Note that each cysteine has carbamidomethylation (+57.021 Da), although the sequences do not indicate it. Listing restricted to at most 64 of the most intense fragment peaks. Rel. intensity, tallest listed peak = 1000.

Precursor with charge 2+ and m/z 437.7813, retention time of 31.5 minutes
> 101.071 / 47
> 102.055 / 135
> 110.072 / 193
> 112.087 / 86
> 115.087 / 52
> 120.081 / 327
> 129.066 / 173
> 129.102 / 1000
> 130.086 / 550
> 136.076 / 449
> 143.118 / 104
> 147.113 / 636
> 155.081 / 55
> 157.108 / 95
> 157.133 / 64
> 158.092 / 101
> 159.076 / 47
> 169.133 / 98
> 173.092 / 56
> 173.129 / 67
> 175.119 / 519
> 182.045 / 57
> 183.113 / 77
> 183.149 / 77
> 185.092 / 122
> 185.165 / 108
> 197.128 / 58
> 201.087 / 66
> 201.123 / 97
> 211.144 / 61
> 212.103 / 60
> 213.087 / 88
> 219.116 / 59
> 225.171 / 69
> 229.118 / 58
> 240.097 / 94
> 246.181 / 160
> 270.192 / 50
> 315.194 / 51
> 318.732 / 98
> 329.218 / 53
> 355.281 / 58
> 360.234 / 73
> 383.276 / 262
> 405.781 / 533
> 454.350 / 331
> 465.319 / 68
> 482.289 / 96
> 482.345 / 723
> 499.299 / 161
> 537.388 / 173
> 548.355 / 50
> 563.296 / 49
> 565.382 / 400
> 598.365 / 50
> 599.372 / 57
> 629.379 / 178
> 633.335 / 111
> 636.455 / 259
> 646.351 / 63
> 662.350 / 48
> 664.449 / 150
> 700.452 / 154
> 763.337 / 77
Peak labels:
| m/z | ion |
|---|---|
| 112.09 | imm. R-NH3 |
| 129.10 | y1-H2O |
| 130.09 | y1-NH3 |
| 147.11 | y1 |
| 246.18 | y2 |
| 270.19 | b2 |
| 315.19 | b5(2+) |
| 329.22 | y3-CH4SO |
| 355.28 | a3 |
| 383.28 | b3 |
| 405.78 | precursor-CH4SO(2+) |
| 454.35 | a4 |
| 465.32 | b4-NH3 |
| 482.35 | b4 |
| 565.38 | b5-CH4SO |
| 629.38 | b5 |
| 664.45 | b6-CH4SO |
Putative peptide: RILVM[Oxidation]VK 99%
Modified residues: oxidation on M5 | Mass error: +1.2 ppm | Intensity explained: 50% | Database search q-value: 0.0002 | Measured neutral mass: 873.548 Da

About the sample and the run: The material is from Synechococcus elongatus PCC 7942 = FACHB-805. Sample conditions: strain: PCC 7942; material: isolated thylakoid membranes; genotype: wild type; medium: BG11; treatment: growth light (40 µmol photons m-2 s-1); time: 14 days. The digesting enzyme was trypsin. MS/MS acquired on Q Exactive.